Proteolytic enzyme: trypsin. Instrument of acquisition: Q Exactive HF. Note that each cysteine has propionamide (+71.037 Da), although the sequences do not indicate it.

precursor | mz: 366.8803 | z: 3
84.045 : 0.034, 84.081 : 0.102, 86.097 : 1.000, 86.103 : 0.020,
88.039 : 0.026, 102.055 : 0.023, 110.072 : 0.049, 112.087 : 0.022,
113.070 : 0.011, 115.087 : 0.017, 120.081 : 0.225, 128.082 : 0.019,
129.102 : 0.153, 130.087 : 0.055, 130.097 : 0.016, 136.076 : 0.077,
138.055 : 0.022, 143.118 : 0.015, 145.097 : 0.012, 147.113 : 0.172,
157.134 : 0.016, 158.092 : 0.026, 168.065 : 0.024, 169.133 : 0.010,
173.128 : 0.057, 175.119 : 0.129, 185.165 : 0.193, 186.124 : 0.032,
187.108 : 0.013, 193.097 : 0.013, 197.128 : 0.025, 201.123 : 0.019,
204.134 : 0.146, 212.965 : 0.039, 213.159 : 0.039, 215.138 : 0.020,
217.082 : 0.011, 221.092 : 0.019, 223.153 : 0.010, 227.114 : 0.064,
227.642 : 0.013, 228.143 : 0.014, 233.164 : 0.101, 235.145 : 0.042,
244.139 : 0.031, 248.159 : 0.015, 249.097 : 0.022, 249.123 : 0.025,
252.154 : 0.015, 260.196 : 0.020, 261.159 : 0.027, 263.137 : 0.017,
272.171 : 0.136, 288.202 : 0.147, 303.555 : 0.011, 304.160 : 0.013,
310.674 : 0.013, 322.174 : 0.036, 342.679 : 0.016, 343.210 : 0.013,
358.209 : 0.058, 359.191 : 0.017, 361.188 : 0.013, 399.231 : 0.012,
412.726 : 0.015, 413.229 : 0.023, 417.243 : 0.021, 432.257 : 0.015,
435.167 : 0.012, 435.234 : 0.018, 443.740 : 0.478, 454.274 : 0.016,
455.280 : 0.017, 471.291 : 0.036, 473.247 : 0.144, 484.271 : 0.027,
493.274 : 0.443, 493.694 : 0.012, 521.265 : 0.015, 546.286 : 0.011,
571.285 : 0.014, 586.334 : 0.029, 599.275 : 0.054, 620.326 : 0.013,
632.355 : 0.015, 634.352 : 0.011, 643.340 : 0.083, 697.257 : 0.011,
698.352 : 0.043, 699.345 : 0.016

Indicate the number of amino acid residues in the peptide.
Peptide length = 9 residues.

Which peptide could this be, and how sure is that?
IVSRPEELR
P(correct): 99%

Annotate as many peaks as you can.
86.097 L/I immonium, 443.740 y(7) 2+, 493.274 y(8) 2+, 185.165 a(2), 288.202 y(2), 175.119 y(1), 643.340 y(5), 213.159 b(2), 322.174 y(5) 2+, 84.045 E-H2O immonium, 244.139 int. SR, 484.271 y(8)-H2O 2+, 158.092 y(1)-NH3, 102.055 E immonium, 112.087 R-NH3 immonium, 417.243 y(3), 343.210 int. VSR, 187.108 int. VS, 399.231 y(3)-H2O, 546.286 y(4)

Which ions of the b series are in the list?
b2.